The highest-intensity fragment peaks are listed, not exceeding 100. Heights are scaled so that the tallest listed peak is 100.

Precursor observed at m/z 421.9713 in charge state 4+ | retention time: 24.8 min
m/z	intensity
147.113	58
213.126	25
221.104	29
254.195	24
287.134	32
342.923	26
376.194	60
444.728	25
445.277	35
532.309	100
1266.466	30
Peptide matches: {"RERPPDHQHSAQVK": "90%"}
Molecular formula: C70H113N27O22
Bonds covered: 5 of 13
Source protein: Extended synaptotagmin-2 (ESYT2, A0FGR8)
Residues: 660-673
Taxon: Homo sapiens
Stretches of unproven order: R1-D6, Q8-H9, A11-V13
Fragment matches: 147.113 = y1, 287.134 = int. SAQ, 376.194 = b6^2+, 444.728 = b7^2+, 445.277 = y4, 532.309 = y5

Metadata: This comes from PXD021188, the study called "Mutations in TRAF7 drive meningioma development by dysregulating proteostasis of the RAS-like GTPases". The biological material was derived from Homo sapiens. Tryptic digests of meningeal cells; about 3 µg peptides on an Ultimate 3000 RSLCnano with in-house C18 column and 140 min gradient, coupled to a Q Exactive HF; data-dependent top-16 acquisition, positive mode, HCD. Recorded for this sample: material: primary meningeal cells; extract: tryptic digest, total proteome. The protease here was trypsin. Data acquired on Q Exactive HF.